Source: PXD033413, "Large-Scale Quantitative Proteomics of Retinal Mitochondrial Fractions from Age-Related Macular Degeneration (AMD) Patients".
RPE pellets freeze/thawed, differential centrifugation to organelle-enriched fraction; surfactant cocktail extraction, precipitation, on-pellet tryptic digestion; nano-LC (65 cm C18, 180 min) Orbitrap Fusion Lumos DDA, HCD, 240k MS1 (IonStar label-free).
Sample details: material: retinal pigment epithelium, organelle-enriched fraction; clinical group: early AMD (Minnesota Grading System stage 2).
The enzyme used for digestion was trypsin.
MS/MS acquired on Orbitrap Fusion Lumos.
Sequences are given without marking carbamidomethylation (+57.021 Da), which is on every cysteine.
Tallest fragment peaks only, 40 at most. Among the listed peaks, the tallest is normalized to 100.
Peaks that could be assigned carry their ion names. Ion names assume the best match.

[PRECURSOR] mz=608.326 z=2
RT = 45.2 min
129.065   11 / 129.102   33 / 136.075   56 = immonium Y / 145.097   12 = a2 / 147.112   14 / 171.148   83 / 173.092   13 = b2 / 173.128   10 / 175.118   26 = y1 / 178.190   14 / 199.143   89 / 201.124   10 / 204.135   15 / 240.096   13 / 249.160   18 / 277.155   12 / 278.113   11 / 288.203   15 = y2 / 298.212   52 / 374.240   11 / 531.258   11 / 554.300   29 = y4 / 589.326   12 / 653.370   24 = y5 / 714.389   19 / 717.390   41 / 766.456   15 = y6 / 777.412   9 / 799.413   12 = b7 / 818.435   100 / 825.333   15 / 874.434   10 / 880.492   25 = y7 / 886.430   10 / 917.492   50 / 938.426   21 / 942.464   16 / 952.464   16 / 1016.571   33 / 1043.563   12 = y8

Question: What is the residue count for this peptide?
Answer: 10 residues.

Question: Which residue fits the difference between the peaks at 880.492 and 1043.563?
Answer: The spacing comes out at 163.071. That corresponds to tyrosine (Y), residue mass 163.063.

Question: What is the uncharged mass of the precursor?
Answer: The calculation (m/z − 1.00728) × 2 returns 1214.637 Da.

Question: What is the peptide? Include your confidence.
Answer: TAYNLVHELR [confident, 99%]
Apparently also in the isolation window: VVVVTGANTGIGK, 2+, precursor 607.86. Ions: y1 147.11, b2 199.14, y2 204.14, b3 298.21, y4 374.24, y6 589.33, y8 717.39, y9 818.44, y11 1016.57